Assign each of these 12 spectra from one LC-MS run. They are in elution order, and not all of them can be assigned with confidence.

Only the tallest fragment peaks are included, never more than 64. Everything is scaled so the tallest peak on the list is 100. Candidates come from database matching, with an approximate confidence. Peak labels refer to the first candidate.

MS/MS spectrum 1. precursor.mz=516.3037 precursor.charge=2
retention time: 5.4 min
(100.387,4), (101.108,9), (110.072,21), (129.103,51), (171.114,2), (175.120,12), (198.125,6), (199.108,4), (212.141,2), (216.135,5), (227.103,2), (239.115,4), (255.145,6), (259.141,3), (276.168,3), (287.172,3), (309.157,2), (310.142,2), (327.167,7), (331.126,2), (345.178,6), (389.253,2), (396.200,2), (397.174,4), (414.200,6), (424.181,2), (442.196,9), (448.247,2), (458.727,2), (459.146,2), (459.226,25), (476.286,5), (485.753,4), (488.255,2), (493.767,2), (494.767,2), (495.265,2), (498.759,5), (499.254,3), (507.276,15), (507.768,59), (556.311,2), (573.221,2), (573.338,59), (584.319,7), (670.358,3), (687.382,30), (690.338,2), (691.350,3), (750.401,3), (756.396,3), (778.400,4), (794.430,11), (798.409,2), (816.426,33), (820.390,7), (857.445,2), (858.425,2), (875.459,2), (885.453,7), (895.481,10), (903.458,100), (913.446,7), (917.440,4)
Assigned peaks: none
Likeliest peptide: unidentified
Observed mass: 1030.593 Da
Several fragments fit a peptide of similar m/z: KSENPSITR [z=2] - 175.120 is y1 | 216.135 is b2 | 276.168 is y2 | 345.178 is b3 | 389.253 is y3 | 476.286 is y4 | 573.338 is y5 | 687.382 is y6 | 816.426 is y7 | 903.458 is y8

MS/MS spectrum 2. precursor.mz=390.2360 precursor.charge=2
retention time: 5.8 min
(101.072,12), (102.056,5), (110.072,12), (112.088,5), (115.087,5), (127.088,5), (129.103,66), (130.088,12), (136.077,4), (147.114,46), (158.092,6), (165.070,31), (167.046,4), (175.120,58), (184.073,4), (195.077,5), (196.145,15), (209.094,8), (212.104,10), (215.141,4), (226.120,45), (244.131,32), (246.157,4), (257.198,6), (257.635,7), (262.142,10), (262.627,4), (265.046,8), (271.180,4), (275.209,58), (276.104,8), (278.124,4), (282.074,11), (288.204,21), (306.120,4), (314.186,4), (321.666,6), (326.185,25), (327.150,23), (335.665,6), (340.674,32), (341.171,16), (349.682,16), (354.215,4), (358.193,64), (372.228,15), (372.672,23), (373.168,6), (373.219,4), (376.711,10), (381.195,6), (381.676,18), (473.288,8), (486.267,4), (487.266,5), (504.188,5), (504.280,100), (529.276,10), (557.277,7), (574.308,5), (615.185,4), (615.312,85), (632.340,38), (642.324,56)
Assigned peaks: none
Likeliest peptide: none found
Observed mass: 778.457 Da

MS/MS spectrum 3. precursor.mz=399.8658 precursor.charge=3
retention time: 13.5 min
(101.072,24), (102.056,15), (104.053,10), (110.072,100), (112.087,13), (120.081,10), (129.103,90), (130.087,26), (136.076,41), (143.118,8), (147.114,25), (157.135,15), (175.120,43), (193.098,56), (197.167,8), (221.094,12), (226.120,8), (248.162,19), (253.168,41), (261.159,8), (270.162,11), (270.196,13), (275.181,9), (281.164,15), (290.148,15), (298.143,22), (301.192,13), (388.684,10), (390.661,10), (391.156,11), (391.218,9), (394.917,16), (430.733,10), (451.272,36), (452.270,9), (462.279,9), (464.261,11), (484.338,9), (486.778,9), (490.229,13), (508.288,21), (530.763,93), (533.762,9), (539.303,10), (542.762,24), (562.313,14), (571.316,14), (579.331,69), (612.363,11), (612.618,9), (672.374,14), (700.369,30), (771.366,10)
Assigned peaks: 175.120 is y1 +R | 290.148 is y2 +D | 490.229 is y4 +AE | 530.763 is y8(2+) | 298.143 is b4(2+) | 102.056 is immonium E | 110.072 is immonium H | 112.087 is immonium R-NH3
Likeliest peptide: HWRDLAEDR
Conf.: 80%
Runners-up: none
Observed mass: 1196.576 Da

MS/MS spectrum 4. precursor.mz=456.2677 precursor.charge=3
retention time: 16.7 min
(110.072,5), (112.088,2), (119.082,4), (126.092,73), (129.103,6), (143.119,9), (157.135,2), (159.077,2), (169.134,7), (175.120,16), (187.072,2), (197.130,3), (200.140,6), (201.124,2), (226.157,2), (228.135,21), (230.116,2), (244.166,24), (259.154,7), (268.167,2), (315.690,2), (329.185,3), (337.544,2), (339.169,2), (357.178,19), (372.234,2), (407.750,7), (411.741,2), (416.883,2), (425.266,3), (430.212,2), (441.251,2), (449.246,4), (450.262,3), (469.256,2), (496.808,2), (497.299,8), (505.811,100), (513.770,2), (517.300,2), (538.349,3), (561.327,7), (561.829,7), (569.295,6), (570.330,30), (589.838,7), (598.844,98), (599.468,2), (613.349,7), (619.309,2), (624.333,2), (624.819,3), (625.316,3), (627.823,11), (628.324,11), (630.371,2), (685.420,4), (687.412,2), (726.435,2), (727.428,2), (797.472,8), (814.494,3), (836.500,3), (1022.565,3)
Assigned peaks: 175.120 is y1 +R | 630.371 is y5 | 315.690 is y5(2+) | 372.234 is y6(2+) +I | 814.494 is y7 +A | 407.750 is y7(2+) | 505.811 is y9(2+) +PV | 337.544 is y9(3+) | 570.330 is y10(2+) +E | 598.844 is y11(2+) +G | 228.135 is b2 +K(ac)G | 357.178 is b3 +E | 624.333 is b6 +PVA | 613.349 is y5-NH3 | 726.435 is y6-NH3 | 797.472 is y7-NH3 | 496.808 is y9-H2O(2+) | 497.299 is y9-NH3(2+) | 561.327 is y10-H2O(2+) | 589.838 is y11-H2O(2+) | 339.169 is b3-H2O | 143.119 is a1 | 200.140 is a2 | 329.185 is a3 | 450.262 is prec-H2O(3+) | 159.077 is int(GE-CO) | 169.134 is int(PV-CO) | 187.072 is int(GE) | 197.130 is int(PV) | 268.167 is int(PVA) | 112.088 is immonium R-NH3 | 126.092 is immonium K(ac)-NH3 | 561.829 is y10-H2O(2+) isotope
Likeliest peptide: K(ac)GEPVAIGRLER
Conf.: 98%
Runners-up: none
PTMs: acetylation on K1 | Molecular formula: C59H103N19O18 | Calculated monoisotopic mass: 1365.7728 Da | Error: +6.2 ppm | Backbone bonds with an ion: 7 of 11 | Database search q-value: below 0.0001 | Organism: Acididesulfobacillus acetoxydans | Observed mass: 1365.781 Da

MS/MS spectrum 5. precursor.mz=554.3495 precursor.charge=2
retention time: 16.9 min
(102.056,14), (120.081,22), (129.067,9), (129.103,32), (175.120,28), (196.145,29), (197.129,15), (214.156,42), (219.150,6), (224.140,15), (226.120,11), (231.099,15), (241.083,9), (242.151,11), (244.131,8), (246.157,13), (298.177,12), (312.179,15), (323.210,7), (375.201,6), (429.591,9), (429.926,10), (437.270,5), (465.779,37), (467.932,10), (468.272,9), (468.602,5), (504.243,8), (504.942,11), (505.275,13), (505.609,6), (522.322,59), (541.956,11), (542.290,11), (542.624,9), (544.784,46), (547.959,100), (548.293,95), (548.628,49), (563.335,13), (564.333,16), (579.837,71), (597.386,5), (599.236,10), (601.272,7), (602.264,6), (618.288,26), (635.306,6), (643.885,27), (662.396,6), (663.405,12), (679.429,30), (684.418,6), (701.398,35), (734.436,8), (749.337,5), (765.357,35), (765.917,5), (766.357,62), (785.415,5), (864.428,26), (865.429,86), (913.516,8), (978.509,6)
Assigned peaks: none
Likeliest peptide: unknown
Observed mass: 1106.684 Da

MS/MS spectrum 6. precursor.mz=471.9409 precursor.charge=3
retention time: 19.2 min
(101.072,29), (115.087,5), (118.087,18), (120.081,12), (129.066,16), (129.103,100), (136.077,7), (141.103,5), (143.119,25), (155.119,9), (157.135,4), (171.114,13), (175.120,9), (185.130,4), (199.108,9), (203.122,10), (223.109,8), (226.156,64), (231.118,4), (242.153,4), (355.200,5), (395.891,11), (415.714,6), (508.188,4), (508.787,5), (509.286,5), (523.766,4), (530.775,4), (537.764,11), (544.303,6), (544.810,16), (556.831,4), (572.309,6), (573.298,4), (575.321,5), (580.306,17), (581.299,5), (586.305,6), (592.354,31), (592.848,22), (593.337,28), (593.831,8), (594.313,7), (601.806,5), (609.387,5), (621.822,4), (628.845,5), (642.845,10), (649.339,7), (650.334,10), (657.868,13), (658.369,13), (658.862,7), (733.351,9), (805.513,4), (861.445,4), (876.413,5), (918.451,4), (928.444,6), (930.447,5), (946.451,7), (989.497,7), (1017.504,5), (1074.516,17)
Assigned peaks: 175.120 is y1 +R | 556.831 is y9(2+) | 592.354 is y10(2+) +A | 657.868 is y11(2+) +M | 231.118 is b2 +VM | 203.122 is a2 | 101.072 is immonium Q | 658.369 is y11(2+) isotope
Likeliest peptide: VMALQQEVALRR
Conf.: 70%
Runners-up: none
Observed mass: 1412.801 Da

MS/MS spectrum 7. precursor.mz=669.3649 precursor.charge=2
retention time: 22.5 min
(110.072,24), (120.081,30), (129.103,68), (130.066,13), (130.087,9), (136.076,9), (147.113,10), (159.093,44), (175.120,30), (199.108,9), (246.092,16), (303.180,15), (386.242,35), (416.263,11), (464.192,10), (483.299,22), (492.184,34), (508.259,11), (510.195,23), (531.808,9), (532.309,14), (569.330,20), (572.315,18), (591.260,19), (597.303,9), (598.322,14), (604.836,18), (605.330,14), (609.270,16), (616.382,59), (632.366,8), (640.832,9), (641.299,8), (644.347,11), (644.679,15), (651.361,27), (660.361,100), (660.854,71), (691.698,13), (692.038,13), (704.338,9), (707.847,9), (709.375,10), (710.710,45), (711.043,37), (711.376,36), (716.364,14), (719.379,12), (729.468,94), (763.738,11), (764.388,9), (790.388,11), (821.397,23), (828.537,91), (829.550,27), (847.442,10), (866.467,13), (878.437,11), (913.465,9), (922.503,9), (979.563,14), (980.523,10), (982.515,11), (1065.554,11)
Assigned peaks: 175.120 is y1 +R | 569.330 is y4 +RTH | 597.303 is b5-H2O | 660.361 is prec-H2O(2+) | 660.854 is prec-NH3(2+) | 110.072 is immonium H | 136.076 is immonium Y
Likeliest peptide: KYHVSPGRTHR
Conf.: 25%
Runners-up: none
Observed mass: 1336.715 Da

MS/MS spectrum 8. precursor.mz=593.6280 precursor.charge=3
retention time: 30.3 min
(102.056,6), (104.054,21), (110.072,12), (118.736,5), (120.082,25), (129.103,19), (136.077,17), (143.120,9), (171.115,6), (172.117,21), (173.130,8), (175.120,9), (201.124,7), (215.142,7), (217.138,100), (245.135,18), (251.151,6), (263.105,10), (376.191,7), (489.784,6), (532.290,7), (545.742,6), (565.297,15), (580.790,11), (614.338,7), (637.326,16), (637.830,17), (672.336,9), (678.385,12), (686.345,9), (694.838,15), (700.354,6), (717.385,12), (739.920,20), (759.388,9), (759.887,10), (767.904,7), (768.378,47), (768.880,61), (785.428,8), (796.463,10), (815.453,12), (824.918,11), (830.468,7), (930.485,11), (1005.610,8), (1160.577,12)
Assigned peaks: none
Likeliest peptide: no confident match
Observed mass: 1777.862 Da

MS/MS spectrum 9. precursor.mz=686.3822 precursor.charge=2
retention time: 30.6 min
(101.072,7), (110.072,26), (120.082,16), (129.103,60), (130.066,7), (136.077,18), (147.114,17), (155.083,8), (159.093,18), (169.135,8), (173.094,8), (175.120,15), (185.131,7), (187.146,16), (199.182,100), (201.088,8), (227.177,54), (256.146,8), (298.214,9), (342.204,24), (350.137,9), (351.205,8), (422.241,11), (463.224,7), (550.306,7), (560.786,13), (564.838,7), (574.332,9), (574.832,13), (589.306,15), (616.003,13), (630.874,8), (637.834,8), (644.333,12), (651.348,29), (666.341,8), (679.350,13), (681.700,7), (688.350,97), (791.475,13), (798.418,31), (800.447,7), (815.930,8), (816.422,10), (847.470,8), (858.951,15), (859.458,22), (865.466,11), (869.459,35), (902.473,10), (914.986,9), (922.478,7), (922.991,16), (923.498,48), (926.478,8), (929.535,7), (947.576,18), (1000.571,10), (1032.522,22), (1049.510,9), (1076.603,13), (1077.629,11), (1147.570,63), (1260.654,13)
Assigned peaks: none
Likeliest peptide: unassigned
Observed mass: 1370.750 Da

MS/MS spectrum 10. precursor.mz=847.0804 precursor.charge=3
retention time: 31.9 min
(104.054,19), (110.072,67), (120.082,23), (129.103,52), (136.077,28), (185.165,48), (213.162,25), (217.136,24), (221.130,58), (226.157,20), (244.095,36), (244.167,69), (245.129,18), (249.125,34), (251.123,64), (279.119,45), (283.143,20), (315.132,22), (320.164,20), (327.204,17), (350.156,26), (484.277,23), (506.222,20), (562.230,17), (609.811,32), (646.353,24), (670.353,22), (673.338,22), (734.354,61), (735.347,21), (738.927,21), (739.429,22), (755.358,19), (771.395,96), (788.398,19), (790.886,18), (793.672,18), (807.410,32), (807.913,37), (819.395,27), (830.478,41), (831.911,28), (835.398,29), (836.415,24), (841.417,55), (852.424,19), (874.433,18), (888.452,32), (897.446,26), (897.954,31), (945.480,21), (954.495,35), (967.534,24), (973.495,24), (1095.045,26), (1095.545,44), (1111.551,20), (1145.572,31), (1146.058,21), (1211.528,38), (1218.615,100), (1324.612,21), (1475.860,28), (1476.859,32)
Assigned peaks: none
Likeliest peptide: none found
Observed mass: 2538.219 Da

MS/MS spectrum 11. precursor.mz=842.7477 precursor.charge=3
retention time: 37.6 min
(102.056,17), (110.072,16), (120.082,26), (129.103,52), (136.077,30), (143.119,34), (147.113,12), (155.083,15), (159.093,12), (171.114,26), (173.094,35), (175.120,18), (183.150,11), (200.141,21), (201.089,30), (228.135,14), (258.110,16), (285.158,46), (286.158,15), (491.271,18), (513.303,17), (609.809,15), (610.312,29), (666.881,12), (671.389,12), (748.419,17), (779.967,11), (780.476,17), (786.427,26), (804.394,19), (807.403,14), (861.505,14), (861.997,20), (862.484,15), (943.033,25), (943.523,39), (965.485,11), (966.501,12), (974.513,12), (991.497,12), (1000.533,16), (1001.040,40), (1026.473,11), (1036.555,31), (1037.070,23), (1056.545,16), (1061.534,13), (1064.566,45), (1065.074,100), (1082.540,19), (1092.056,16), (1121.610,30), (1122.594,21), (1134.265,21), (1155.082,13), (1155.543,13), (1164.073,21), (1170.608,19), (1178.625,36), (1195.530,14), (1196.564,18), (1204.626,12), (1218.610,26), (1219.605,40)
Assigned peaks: 147.113 is y1 +K | 804.394 is y7 | 1061.534 is y10 +ASV | 201.089 is b2 +AE | 258.110 is b3 +G | 129.103 is y1-H2O | 1082.540 is y20-H2O(2+) | 173.094 is a2 | 102.056 is immonium E | 110.072 is immonium H | 120.082 is immonium F | 136.077 is immonium Y | 159.093 is immonium W
Likeliest peptide: AEGSGTTSIFTHYLASVSPEWASK
Conf.: 70%
Runners-up: none
Observed mass: 2525.221 Da

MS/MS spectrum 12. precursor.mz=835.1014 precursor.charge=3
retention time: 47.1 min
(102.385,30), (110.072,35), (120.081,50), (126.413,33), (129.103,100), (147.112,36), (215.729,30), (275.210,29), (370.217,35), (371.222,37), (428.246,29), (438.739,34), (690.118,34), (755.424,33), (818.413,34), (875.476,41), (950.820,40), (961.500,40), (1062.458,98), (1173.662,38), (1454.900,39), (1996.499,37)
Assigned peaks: none
Likeliest peptide: unknown
Observed mass: 2502.282 Da

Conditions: The material is from Acididesulfobacillus acetoxydans. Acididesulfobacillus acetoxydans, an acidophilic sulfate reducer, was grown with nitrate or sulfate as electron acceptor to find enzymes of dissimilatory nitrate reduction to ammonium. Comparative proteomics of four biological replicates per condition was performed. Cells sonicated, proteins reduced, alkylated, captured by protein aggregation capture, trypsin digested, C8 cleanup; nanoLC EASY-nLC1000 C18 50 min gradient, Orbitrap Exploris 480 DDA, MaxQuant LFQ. Protease for the digest: trypsin. Peptides were fragmented with HCD and the spectra were recorded on Orbitrap Exploris 480.